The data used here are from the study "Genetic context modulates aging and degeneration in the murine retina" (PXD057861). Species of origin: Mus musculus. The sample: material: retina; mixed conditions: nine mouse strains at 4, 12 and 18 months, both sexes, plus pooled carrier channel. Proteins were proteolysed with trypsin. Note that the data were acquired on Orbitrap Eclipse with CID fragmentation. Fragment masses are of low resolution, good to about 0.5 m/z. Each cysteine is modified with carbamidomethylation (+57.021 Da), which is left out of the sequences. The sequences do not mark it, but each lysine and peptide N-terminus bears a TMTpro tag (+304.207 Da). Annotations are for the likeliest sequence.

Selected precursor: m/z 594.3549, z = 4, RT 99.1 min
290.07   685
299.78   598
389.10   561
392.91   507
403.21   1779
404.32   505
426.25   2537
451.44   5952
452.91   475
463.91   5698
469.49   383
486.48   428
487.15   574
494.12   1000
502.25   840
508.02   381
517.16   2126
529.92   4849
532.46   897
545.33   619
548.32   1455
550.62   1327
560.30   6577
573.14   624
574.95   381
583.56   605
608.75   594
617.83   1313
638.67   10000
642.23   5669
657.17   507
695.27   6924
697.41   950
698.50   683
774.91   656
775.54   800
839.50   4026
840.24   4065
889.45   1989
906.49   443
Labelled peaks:
m/z 451.44: y1 +K
m/z 299.78: y2^2 +F
m/z 697.41: y3 +V
m/z 494.12: y5^2 +CE
m/z 550.62: y6^2 +L
m/z 517.16: b2 +DP
m/z 532.46: b4^2 +NK
m/z 638.67: b6^2 +LV
m/z 695.27: b7^2 +L
m/z 774.91: b8^2 +C
m/z 839.50: b9^2 +E
m/z 889.45: b10^2 +V
Peptide call: DPNKLVLCEVFK
Match confidence: 0.99
PTMs: only the fixed ones
Precursor mass error: -0.3 ppm
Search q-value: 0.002
Protein match: Glutamine synthetase (Glul, P15105)
Species: Mus musculus
Precursor neutral mass: 2373.390 Da
Order not shown by the fragments: D1-P2, N3-K4, L5-V6